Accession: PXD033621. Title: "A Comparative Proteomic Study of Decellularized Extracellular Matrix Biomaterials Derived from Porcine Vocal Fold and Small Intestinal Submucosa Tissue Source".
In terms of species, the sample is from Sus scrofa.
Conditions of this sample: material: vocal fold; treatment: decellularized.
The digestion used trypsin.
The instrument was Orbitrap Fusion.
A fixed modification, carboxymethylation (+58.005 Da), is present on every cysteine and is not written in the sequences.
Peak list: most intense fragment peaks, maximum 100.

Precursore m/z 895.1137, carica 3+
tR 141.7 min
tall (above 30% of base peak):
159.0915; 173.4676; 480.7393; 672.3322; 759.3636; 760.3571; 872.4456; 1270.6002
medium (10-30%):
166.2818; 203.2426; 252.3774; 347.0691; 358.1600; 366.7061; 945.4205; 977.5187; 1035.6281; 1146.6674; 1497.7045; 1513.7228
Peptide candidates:
#1 FTLGPEDQGPLDIEWLLSPADNQK, good, 90%
Formula: C121H183N29O40 | Precursor mass error: +0.6 ppm | Share of listed intensity explained: 49% | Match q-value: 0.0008 | Neutral mass: 2682.319 Da | Residues the ladder does not order: F1-D7, Q8-G9, P10-D12, I13-L16, P19-K24
Peak identities: immonium W at 159.09, int DIE at 358.16, y6 at 672.33, y7 at 759.36, b7 at 760.36, y8 at 872.45, b9 at 945.42, b12 at 1270.60